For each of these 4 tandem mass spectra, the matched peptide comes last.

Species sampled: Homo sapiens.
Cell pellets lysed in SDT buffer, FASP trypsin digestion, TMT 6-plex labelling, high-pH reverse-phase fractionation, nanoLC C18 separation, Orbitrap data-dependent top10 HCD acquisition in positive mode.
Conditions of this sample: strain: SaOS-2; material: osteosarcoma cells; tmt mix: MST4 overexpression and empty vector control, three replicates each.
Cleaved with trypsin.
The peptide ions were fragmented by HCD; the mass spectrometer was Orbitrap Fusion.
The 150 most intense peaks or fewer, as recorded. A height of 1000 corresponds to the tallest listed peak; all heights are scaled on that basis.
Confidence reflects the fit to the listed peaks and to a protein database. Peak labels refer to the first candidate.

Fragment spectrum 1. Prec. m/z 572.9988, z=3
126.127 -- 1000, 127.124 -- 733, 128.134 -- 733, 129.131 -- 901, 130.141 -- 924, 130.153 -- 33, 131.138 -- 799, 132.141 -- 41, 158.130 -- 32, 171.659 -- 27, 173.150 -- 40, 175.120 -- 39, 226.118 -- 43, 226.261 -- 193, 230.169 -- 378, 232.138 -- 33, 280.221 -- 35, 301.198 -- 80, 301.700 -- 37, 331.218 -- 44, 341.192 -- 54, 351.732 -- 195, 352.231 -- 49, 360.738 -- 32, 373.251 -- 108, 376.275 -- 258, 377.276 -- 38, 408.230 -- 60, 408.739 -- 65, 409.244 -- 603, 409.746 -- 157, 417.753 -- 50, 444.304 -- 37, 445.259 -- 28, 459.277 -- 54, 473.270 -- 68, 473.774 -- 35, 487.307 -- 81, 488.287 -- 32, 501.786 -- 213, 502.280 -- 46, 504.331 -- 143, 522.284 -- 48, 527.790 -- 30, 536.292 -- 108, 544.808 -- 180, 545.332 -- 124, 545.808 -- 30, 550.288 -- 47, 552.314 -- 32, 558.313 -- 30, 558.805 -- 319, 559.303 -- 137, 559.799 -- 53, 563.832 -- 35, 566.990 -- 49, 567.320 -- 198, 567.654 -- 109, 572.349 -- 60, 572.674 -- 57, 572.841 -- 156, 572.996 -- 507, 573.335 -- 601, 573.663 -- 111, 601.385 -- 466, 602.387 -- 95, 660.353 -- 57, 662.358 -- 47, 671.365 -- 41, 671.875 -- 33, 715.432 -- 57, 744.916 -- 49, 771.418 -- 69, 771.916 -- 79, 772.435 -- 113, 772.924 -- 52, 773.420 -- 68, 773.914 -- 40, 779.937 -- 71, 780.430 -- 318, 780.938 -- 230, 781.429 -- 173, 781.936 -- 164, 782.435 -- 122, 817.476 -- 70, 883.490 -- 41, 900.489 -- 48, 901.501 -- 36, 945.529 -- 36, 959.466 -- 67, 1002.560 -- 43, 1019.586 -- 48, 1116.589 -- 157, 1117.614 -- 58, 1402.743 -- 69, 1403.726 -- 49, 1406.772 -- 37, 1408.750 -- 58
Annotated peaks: 126.127 is tag reporter; 127.124 is tag reporter; 128.134 is tag reporter; 129.131 is tag reporter; 130.141 is tag reporter; 131.138 is tag reporter; 132.141 is tag reporter isotope; 226.118 is int(PQ); 230.169 is cleaved tag; 301.198 is y3++; 301.700 is y3++ isotope; 351.732 is b2++; 352.231 is b2++ isotope; 376.275 is y1; 377.276 is y1 isotope; 409.244 is b3++; 409.746 is b3++ isotope; 473.270 is b4++; 473.774 is b4++ isotope; 487.307 is y2-NH3; 501.786 is b5++; 504.331 is y2; 550.288 is b6-NH3++; 558.805 is b6++; 559.303 is b6++ isotope; 566.990 is parent-H2O+++; 567.320 is parent-NH3+++; 567.654 is parent-NH3+++ isotope; 572.996 is parent+++; 573.335 is parent+++ isotope; 601.385 is y3; 602.387 is y3 isotope; 662.358 is b8-H2O++; 671.365 is b8++; 715.432 is y4; 772.435 is y5; 817.476 is b3; 883.490 is y6-NH3; 945.529 is b4; 1002.560 is b5; 1116.589 is b6
Proposed sequence: (+229.16)-K(+229.16)DDQGNPQK(+229.16), probability 0.99
Calculated monoisotopic mass: 1715.9775 Da | Precursor mass error: -1.7 ppm | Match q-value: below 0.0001

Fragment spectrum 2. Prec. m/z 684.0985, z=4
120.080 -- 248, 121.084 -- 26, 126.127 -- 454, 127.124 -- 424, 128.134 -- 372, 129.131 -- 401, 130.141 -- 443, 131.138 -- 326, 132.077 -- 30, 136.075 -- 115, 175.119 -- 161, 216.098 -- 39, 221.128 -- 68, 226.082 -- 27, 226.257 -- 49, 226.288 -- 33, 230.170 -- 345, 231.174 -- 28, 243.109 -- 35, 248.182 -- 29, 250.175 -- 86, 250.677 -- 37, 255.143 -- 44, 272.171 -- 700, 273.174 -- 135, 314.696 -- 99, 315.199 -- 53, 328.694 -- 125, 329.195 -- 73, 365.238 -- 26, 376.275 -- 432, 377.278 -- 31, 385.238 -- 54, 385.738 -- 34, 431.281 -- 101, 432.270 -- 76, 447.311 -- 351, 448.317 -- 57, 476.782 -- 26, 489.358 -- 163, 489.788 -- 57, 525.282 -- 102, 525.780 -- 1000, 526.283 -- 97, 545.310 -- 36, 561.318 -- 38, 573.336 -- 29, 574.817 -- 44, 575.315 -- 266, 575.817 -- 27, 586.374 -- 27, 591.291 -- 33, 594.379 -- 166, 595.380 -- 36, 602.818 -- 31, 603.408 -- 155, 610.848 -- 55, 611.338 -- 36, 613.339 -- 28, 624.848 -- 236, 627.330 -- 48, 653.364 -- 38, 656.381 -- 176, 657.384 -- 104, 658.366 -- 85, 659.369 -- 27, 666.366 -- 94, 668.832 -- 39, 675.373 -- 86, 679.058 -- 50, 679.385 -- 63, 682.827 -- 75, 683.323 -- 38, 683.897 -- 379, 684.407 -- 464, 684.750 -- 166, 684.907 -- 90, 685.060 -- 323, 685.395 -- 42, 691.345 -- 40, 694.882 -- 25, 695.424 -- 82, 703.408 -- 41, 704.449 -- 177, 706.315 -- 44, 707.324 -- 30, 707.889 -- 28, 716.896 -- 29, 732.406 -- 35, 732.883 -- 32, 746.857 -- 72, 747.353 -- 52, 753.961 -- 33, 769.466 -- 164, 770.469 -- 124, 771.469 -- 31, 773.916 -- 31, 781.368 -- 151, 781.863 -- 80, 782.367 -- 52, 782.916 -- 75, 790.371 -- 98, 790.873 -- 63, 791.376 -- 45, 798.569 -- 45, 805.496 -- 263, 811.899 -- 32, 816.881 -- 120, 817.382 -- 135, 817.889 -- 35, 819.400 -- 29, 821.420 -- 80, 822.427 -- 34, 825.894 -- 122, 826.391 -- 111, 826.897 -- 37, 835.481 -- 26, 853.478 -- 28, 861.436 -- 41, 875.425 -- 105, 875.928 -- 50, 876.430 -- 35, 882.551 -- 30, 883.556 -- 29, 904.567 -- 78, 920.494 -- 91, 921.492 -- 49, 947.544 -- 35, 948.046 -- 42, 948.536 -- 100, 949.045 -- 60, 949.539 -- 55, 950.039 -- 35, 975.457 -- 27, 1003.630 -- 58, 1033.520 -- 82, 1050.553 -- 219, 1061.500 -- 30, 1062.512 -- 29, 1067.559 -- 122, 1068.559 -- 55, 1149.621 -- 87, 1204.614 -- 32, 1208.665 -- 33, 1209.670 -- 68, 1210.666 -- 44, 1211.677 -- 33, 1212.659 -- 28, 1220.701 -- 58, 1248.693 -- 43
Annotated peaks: 120.080 is immonium F; 121.084 is immonium F isotope; 126.127 is tag reporter; 127.124 is tag reporter; 128.134 is tag reporter; 129.131 is tag reporter; 130.141 is tag reporter; 131.138 is tag reporter; 136.075 is immonium Y; 230.170 is cleaved tag; 231.174 is cleaved tag isotope; 376.275 is y1; 377.278 is y1 isotope; 432.270 is b2; 447.311 is y2; 448.317 is y2 isotope; 594.379 is y3; 595.380 is y3 isotope; 602.818 is b8++; 658.366 is b4; 659.369 is b4 isotope; 695.424 is y4; 746.857 is b10++; 747.353 is b10++ isotope; 781.368 is b11-H2O++; 781.863 is b11-H2O++ isotope; 782.367 is b11-H2O++ 2nd isotope; 790.371 is b11++; 790.873 is b11++ isotope; 791.376 is b11++ 2nd isotope; 816.881 is b12-H2O++; 817.382 is b12-NH3++; 817.889 is b12-NH3++ isotope; 821.420 is b5; 822.427 is b5 isotope; 825.894 is b12++; 826.391 is b12++ isotope; 826.897 is b12++ 2nd isotope; 835.481 is y6-H2O; 875.425 is b13++; 875.928 is b13++ isotope; 876.430 is b13++ 2nd isotope; 920.494 is b6; 921.492 is b6 isotope; 975.457 is b15-H2O++; 1061.500 is b17-H2O++; 1067.559 is b7; 1068.559 is b7 isotope; 1204.614 is b8
Proposed sequence: (+229.16)-TTPEYVFHC(+57.02)QSAVMSATFAK(+229.16), probability 0.99
Calculated monoisotopic mass: 2732.3708 Da | Precursor mass error: -2.2 ppm | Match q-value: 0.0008

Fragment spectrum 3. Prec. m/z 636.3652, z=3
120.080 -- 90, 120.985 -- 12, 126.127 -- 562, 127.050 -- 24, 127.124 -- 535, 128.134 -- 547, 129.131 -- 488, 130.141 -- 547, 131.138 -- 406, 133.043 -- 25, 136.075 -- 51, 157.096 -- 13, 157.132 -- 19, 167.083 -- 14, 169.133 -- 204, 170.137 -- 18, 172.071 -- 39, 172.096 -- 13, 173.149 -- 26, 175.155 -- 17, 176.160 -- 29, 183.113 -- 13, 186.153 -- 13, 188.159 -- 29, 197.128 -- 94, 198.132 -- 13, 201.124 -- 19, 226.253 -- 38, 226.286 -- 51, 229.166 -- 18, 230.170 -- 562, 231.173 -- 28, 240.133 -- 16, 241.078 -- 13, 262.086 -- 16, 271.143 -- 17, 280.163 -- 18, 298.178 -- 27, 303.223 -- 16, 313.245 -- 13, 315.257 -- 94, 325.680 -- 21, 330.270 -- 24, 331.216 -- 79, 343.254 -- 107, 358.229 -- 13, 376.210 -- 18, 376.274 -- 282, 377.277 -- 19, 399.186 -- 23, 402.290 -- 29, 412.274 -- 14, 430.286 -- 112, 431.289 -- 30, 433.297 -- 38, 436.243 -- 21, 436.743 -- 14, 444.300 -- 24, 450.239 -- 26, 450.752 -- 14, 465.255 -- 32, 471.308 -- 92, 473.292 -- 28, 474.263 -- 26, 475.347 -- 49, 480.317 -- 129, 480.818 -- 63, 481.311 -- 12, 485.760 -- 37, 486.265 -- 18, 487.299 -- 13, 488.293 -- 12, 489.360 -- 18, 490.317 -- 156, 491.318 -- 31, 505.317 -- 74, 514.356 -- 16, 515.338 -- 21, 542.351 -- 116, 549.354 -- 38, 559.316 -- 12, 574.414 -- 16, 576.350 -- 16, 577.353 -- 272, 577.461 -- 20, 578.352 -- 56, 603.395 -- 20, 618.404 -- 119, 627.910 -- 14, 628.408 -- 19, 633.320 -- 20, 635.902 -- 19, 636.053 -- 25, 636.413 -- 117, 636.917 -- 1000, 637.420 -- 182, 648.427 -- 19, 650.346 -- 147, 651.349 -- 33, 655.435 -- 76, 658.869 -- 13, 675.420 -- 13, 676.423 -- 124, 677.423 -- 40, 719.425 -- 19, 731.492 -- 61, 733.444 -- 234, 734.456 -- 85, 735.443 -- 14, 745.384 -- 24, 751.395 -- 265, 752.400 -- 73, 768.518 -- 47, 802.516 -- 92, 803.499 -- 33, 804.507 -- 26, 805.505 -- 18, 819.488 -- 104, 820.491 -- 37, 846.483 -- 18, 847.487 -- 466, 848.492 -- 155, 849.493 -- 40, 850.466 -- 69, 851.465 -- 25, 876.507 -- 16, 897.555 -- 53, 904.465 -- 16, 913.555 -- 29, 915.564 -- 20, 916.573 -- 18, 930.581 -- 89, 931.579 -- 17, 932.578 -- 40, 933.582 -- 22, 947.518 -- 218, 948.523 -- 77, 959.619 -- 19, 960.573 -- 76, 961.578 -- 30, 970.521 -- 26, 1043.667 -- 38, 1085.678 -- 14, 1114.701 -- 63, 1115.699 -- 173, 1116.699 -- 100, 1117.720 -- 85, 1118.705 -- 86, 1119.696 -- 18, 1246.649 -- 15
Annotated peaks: 120.080 is immonium F; 126.127 is tag reporter; 127.124 is tag reporter; 128.134 is tag reporter; 129.131 is tag reporter; 130.141 is tag reporter; 131.138 is tag reporter; 133.043 is immonium C(cam); 157.096 is int(VG); 169.133 is int(PV-CO); 170.137 is int(PV-CO) isotope; 172.071 is int(GN); 183.113 is int(VT-H2O); 197.128 is int(PV); 198.132 is int(PV) isotope; 201.124 is int(VT); 230.170 is cleaved tag; 231.173 is cleaved tag isotope; 262.086 is int(TC(+57.02)); 280.163 is int(PVT-H2O); 298.178 is int(PVT); 303.223 is a1; 325.680 is y3++; 331.216 is b1; 376.274 is y1; 377.277 is y1 isotope; 402.290 is a2; 412.274 is b2-H2O; 430.286 is b2; 431.289 is b2 isotope; 465.255 is y6-H2O++; 473.292 is y2-NH3; 474.263 is y6++; 490.317 is y2; 491.318 is y2 isotope; 549.354 is a3; 577.353 is b3; 578.352 is b3 isotope; 633.320 is y3-NH3; 648.427 is a4; 650.346 is y3; 651.349 is y3 isotope; 676.423 is b4; 677.423 is b4 isotope; 733.444 is b5; 751.395 is y4; 752.400 is y4 isotope; 819.488 is a6; 820.491 is a6 isotope; 847.487 is b6; 848.492 is b6 isotope; 849.493 is b6 2nd isotope; 850.466 is y5; 851.465 is y5 isotope; 932.578 is a7; 933.582 is a7 isotope; 947.518 is y6; 948.523 is y6 isotope; 960.573 is b7; 961.578 is b7 isotope
Proposed sequence: (+229.16)-TVFVGNLPVTC(+57.02)NK(+229.16), probability 0.99
Calculated monoisotopic mass: 1906.0752 Da | Precursor mass error: -0.7 ppm | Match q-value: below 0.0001

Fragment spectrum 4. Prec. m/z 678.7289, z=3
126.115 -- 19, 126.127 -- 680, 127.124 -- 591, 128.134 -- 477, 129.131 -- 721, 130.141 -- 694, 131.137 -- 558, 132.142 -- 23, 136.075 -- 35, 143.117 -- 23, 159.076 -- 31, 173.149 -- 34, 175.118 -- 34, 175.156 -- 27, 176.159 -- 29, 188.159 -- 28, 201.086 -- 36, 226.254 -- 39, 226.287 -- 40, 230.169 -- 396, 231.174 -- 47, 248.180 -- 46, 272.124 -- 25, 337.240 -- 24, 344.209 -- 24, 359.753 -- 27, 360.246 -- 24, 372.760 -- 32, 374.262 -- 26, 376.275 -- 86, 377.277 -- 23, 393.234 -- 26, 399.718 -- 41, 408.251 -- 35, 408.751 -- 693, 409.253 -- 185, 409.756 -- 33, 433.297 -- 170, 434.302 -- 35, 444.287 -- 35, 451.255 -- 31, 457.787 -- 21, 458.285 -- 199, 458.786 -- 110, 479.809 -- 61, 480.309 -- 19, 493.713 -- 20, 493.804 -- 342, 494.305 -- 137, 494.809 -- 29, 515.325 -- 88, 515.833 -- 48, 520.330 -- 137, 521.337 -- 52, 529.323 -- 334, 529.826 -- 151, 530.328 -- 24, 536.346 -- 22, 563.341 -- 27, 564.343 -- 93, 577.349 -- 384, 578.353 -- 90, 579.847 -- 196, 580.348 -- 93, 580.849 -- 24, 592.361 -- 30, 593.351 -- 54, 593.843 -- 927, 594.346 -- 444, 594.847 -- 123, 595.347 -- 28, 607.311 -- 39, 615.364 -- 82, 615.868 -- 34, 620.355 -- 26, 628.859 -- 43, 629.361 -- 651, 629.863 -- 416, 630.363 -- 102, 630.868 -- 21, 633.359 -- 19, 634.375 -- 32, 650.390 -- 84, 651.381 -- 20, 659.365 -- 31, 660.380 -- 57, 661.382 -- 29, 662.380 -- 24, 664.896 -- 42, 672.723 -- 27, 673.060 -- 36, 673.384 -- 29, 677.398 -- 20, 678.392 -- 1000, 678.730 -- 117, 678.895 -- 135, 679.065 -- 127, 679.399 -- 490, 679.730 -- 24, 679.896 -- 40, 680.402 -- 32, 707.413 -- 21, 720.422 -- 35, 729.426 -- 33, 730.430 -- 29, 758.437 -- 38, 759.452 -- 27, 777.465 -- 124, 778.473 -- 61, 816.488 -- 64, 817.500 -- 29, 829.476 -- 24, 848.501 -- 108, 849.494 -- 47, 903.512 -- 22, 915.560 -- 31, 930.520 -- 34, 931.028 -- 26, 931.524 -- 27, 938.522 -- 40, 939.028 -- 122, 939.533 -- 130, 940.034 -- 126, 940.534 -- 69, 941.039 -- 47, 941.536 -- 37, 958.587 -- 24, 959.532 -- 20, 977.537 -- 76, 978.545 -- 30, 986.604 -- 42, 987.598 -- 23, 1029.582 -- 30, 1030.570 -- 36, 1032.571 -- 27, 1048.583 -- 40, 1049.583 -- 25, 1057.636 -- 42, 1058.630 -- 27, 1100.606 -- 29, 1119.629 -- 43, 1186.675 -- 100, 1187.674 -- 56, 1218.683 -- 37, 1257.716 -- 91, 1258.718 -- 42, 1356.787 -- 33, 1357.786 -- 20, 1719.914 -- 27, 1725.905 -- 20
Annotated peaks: 126.115 is tag reporter; 126.127 is tag reporter; 127.124 is tag reporter; 128.134 is tag reporter; 129.131 is tag reporter; 130.141 is tag reporter; 131.137 is tag reporter; 132.142 is tag reporter isotope; 159.076 is int(TG); 201.086 is int(AE); 230.169 is cleaved tag; 231.174 is cleaved tag isotope; 272.124 is int(AAE); 344.209 is b1; 376.275 is y1; 377.277 is y1 isotope; 408.751 is b3++; 409.253 is b3++ isotope; 409.756 is b3++ 2nd isotope; 433.297 is y2; 434.302 is y2 isotope; 458.285 is b4++; 458.786 is b4++ isotope; 493.804 is b5++; 494.305 is b5++ isotope; 494.809 is b5++ 2nd isotope; 520.330 is y3; 521.337 is y3 isotope; 529.323 is b6++; 529.826 is b6++ isotope; 530.328 is b6++ 2nd isotope; 577.349 is y4; 578.353 is y4 isotope; 593.843 is b7++; 594.346 is b7++ isotope; 594.847 is b7++ 2nd isotope; 595.347 is b7++ 3rd isotope; 620.355 is b8-H2O++; 629.361 is b8++; 629.863 is b8++ isotope; 630.363 is b8++ 2nd isotope; 630.868 is b8++ 3rd isotope; 660.380 is y5-H2O; 661.382 is y5-H2O isotope; 662.380 is y5-H2O 2nd isotope; 672.723 is parent-H2O+++; 673.060 is parent-H2O+++ isotope; 678.730 is parent+++; 679.065 is parent+++ isotope; 720.422 is b10-H2O++; 729.426 is b10++; 759.452 is y6-H2O; 777.465 is y6; 778.473 is y6 isotope; 816.488 is b3; 848.501 is y7; 915.560 is b4; 959.532 is y8-H2O; 977.537 is y8; 978.545 is y8 isotope; 986.604 is b5; 1030.570 is y9-H2O; 1048.583 is y9; 1049.583 is y9 isotope; 1057.636 is b6; 1119.629 is y10; 1186.675 is b7; 1187.674 is b7 isotope; 1218.683 is y11; 1257.716 is b8; 1258.718 is b8 isotope; 1356.787 is b9; 1357.786 is b9 isotope
Proposed sequence: (+229.16)-NK(+229.16)DVAAEAVTGSGK(+229.16), probability 0.99
Calculated monoisotopic mass: 2033.1726 Da | Precursor mass error: -3.8 ppm | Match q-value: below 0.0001